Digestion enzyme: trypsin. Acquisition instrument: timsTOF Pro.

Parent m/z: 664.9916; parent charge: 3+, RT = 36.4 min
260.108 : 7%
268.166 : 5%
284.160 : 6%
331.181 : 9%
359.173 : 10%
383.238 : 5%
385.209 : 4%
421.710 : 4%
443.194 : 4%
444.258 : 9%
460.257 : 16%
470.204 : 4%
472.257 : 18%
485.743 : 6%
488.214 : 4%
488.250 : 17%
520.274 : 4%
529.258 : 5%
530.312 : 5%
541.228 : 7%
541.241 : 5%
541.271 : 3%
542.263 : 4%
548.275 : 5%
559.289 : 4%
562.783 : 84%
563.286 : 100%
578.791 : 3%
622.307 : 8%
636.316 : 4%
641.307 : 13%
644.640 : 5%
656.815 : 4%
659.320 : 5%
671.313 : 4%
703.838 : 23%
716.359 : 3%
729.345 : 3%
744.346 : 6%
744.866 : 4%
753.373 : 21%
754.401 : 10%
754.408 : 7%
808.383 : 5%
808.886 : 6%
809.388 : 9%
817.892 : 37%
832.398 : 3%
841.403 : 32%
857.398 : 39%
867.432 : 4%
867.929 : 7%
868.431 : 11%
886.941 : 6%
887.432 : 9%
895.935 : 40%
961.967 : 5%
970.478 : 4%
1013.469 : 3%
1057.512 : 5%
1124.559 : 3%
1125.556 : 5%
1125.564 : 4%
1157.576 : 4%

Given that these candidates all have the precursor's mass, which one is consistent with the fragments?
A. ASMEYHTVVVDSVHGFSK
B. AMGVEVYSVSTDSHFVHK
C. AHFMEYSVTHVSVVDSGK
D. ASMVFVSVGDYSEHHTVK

Best fit: B

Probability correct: 99%
What each peak is:
b3: 260.108
a4: 331.181
b4: 359.173
y3: 383.238
int GVEV: 385.209
b5-H2O: 470.204
y8²⁺: 485.743
b5: 488.214
y9²⁺: 529.258
y4: 530.312
y10²⁺: 578.791
y11²⁺: 622.307
y17³⁺: 641.307
precursor-NH3³⁺: 659.320
y12²⁺: 703.838
y13-NH3²⁺: 744.866
y13²⁺: 753.373
y6: 754.401
y14-H2O²⁺: 808.886
y14-NH3²⁺: 809.388
y14²⁺: 817.892
y15²⁺: 867.432
y15²⁺ 13C: 867.929
y15²⁺ 13C2: 868.431
y16-H2O²⁺: 886.941
y16-NH3²⁺: 887.432
y16²⁺: 895.935
y8: 970.478
y9: 1057.512